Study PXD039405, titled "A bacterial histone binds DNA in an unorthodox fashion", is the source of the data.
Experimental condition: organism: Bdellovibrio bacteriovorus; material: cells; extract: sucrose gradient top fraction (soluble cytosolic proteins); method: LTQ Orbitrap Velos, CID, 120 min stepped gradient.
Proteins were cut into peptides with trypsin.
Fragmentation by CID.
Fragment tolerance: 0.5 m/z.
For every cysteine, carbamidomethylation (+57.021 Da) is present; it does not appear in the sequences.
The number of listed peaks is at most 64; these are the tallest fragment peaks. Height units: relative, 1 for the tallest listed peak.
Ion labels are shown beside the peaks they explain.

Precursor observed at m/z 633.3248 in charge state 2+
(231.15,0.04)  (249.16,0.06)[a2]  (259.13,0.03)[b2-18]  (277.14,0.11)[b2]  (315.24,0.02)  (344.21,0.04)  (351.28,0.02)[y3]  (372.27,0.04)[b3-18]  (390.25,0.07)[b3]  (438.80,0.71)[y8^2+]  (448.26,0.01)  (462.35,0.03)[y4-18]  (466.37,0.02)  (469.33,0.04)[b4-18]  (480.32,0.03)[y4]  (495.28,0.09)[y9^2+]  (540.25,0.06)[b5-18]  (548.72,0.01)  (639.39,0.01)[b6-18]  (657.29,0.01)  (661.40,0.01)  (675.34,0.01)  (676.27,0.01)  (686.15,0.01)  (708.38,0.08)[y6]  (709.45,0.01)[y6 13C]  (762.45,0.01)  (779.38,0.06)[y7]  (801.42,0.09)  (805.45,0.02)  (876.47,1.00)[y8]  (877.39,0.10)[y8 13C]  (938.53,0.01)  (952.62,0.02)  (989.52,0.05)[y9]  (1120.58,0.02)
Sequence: EFIPAVEEGFK
Certainty: 99%
Modified residues: none; Chemical formula: C60H88N12O18; Error: +0.9 ppm; Bond coverage: 6 of 10; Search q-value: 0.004; Protein match: Elongation factor G 2 (fusA2, Q6MP77); Position in protein: 539-549; Species: Bdellovibrio bacteriovorus